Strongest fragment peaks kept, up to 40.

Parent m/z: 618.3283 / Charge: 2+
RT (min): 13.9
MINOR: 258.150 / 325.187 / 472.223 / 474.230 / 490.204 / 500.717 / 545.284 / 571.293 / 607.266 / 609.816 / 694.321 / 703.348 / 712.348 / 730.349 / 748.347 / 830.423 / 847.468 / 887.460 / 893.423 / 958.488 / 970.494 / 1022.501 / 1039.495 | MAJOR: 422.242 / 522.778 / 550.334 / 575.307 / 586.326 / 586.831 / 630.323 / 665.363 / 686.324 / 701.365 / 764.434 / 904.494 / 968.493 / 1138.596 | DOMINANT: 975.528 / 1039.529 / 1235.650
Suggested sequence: PVAGM[Oxidation]VDKFQK
ID confidence: 99%
Next best: none in contention
Modified residues: oxidation on M5 | Formula: C55H90N14O16S | Calculated monoisotopic mass: 1234.6380 Da | Precursor error: +3.3 ppm | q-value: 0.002 | Cleavage: one end was not made by the enzyme | Residues whose order the peaks leave open: F9-K11
Fragment assignments:
y2-NH3+: 258.150
b4+: 325.187
y3+: 422.242
b5+: 472.223
y4+: 550.334
b6+: 571.293
p-CH4SO++: 586.326
p-CH4SO++ 13C: 586.831
p-NH3++: 609.816
y5+: 665.363
b7+: 686.324
y6+: 764.434
y7-CH4SO+: 847.468
y8-CH4SO+: 904.494
y8+: 968.493
y9-CH4SO+: 975.528
y9-NH3+: 1022.501
y9+: 1039.529
y10+: 1138.596
p+: 1235.650

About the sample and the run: Cleavage enzyme: trypsin. Recorded on timsTOF Pro.